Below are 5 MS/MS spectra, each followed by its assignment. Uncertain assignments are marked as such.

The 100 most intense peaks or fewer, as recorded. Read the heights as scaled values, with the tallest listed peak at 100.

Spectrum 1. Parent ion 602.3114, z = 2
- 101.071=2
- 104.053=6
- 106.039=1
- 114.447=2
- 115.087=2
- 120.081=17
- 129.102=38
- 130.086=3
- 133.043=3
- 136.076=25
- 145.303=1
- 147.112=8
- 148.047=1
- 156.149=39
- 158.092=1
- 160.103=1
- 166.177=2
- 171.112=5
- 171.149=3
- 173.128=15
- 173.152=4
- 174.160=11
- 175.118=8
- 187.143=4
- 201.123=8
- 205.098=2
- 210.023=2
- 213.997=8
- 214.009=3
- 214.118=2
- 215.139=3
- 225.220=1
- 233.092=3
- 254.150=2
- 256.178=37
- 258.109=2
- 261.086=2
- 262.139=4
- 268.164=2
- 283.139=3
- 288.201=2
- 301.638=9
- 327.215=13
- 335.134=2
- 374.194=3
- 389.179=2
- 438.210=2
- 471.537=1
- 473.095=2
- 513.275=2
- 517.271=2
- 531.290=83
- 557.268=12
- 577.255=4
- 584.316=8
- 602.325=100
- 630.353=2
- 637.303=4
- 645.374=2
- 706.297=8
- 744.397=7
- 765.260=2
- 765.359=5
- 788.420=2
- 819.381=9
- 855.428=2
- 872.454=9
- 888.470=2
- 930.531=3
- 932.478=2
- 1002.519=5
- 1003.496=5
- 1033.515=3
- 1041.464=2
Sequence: VTMQNLNDRL
Conf.: 90%
Modifications: none; Chemical formula: C49H86N16O17S; Theoretical neutral mass: 1202.6078 Da; Bond coverage: 6 of 9; Specificity: one end was not made by the enzyme
Explained peaks: {"173.128": "a2", "872.454": "y7", "201.123": "b2", "744.397": "y6", "104.053": "immonium M", "1003.496": "y8", "517.271": "y4", "855.428": "y7-NH3", "630.353": "y5", "288.201": "y2", "101.071": "immonium Q"}

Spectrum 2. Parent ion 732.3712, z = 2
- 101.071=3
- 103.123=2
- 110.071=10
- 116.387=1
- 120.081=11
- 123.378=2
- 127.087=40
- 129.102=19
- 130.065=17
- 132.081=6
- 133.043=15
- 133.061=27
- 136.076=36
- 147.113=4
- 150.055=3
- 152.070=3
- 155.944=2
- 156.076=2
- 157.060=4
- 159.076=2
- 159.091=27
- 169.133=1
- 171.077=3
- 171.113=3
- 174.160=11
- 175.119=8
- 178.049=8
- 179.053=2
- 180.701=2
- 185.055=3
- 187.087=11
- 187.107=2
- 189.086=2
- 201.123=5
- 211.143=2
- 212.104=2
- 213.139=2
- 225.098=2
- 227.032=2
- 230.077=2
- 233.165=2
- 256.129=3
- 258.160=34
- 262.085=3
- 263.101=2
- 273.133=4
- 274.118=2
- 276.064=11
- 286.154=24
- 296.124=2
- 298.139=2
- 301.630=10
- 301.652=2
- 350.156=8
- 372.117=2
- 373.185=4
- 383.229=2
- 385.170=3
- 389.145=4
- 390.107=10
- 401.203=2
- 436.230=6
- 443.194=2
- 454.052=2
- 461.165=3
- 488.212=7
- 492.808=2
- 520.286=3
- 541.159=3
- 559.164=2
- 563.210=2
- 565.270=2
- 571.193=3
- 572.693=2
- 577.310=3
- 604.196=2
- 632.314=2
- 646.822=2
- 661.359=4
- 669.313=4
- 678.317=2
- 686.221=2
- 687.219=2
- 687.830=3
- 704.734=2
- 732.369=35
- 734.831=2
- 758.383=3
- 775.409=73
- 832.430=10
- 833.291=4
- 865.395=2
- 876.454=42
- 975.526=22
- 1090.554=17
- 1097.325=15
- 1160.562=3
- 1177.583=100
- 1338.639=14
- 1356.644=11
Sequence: VWSDVTPLEFNR isolated at M+1
Conf.: 99%
Modifications: none; Chemical formula: C67H99N17O20; Theoretical neutral mass: 1461.7252 Da; Bond coverage: 8 of 11
Explained peaks: {"1177.583": "y10", "775.409": "y6", "876.454": "y7", "258.160": "a2", "159.091": "immonium W", "286.154": "b2", "975.526": "y8", "1090.554": "y9", "120.081": "immonium F", "175.119": "y1", "488.212": "b4", "436.230": "y3", "201.123": "VT internal", "373.185": "b3", "389.145": "WSD internal", "758.383": "y6-NH3", "1160.562": "y10-NH3", "565.270": "y4", "274.118": "WS internal", "211.143": "PL internal"}

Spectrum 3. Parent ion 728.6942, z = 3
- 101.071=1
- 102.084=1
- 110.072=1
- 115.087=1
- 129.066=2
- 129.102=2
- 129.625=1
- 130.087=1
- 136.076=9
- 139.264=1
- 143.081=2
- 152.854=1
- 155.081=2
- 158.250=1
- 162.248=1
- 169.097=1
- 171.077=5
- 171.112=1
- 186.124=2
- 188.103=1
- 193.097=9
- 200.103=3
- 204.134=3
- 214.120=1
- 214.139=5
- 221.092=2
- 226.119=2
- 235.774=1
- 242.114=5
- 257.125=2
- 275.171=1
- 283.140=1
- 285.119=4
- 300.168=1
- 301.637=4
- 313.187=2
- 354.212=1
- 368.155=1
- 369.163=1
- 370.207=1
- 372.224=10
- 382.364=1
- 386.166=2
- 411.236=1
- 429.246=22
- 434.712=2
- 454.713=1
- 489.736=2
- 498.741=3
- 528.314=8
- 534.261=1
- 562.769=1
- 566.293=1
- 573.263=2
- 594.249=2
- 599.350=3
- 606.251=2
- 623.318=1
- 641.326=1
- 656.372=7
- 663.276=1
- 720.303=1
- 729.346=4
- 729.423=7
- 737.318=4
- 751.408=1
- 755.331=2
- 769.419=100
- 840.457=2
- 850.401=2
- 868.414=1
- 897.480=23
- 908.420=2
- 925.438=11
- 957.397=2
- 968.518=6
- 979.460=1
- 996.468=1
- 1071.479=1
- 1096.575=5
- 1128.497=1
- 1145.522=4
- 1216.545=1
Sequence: GYP(+15.99)GNTGPAGSLGAAGAP(+15.99)GAVGPAGK
Conf.: 70%
Explained peaks: {"769.419": "y9", "897.480": "y11", "429.246": "y5", "372.224": "y4", "193.097": "a2", "136.076": "immonium Y", "528.314": "y6", "656.372": "y8", "968.518": "y12", "1096.575": "y14", "171.077": "P(+15.99)G internal", "242.114": "GAP(+15.99) internal", "285.119": "P(+15.99)GN internal", "1145.522": "b13", "200.103": "GAA internal", "204.134": "y2", "599.350": "y7", "129.102": "y1-H2O", "226.119": "GPA internal", "257.125": "GAAG internal", "129.066": "AG internal", "313.187": "LGAA internal", "155.081": "GP internal", "840.457": "y10", "143.081": "AA internal", "221.092": "b2", "386.166": "P(+15.99)GNT internal", "186.124": "y2-H2O", "606.251": "b6", "1128.497": "b13-NH3", "101.071": "AG-CO internal", "275.171": "y3", "663.276": "b7", "171.112": "LG internal", "1071.479": "b12-NH3", "354.212": "y4-H2O", "130.087": "y1-NH3", "283.140": "GPAG internal", "169.097": "PA internal", "115.087": "AA-CO internal"}

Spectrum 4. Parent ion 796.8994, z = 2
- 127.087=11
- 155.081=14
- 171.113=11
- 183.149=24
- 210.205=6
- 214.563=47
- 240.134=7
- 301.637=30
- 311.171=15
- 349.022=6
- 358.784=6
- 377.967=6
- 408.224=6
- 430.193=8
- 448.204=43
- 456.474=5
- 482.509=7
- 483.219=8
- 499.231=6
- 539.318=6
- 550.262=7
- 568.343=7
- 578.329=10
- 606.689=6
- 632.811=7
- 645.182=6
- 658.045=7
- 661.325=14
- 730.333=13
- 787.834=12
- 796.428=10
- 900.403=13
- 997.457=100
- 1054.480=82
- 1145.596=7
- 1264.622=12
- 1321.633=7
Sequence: not identified

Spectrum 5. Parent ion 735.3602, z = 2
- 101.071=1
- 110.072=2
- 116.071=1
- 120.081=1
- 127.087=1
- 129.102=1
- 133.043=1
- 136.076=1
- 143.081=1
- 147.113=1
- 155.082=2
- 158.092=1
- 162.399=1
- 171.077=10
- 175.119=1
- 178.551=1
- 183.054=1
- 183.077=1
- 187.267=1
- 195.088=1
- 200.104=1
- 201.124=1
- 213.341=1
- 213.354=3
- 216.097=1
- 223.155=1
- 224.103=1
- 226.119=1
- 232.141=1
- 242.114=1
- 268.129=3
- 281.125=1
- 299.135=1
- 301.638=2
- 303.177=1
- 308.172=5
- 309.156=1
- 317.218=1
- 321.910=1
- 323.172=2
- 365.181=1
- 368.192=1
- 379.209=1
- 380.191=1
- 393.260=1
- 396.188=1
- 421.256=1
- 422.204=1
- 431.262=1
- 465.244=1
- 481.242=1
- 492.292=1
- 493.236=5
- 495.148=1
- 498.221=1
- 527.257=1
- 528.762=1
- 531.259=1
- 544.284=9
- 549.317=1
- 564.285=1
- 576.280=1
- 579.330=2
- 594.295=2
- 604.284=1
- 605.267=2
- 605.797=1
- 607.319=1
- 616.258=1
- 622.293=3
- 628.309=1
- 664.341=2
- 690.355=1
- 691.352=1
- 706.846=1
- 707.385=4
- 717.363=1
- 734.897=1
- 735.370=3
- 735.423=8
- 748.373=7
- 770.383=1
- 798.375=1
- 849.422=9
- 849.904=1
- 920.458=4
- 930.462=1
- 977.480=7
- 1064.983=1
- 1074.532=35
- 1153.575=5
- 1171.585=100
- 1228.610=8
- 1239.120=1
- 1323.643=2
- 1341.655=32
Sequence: GAP(+15.99)GPPGATGFP(+15.99)GAAGR
Conf.: 75%
Explained peaks: {"1171.585": "y13", "1074.532": "y12", "1341.655": "y15", "171.077": "P(+15.99)G internal", "849.422": "y9", "544.284": "y6", "1228.610": "y14", "748.373": "y8", "977.480": "y11", "1153.575": "y13-H2O", "493.236": "b6", "920.458": "y10", "268.129": "P(+15.99)GP internal", "1323.643": "y15-H2O", "155.082": "GP internal", "323.172": "PPGA internal", "365.181": "P(+15.99)GPP internal", "368.192": "a5", "422.204": "P(+15.99)GPPG internal", "396.188": "b5", "127.087": "GP-CO internal", "691.352": "y7", "175.119": "y1", "120.081": "immonium F", "303.177": "y3", "224.103": "b3-H2O", "465.244": "a6", "605.797": "y14-H2O++", "101.071": "a2", "299.135": "b4", "232.141": "y2", "158.092": "y1-NH3", "706.846": "y16++", "143.081": "AA internal", "528.762": "y12-H2O++", "226.119": "PGA internal", "309.156": "GPPG internal", "527.257": "y6-NH3", "242.114": "b3", "281.125": "b4-H2O", "531.259": "PGATGF internal", "481.242": "PPGATG internal", "200.104": "GAA internal"}

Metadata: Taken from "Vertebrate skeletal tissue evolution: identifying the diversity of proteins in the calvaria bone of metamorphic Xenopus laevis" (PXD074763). Taxonomy: Xenopus laevis. Stage NF60 calvaria cleaned with collagenase/trypsin and dried, chondroitinase-treated, then extracted sequentially with 4 M guanidine (E1) and 0.5 M EDTA (E2). SP3 cleanup and trypsin digestion, reversed-phase nanoLC on UltiMate 3000 with Q Exactive HF-X, HCD. Digest: trypsin. The instrument in this experiment was Q Exactive HF-X. Fragment m/z values are singly charged equivalents where a charge could be assigned, and as recorded otherwise.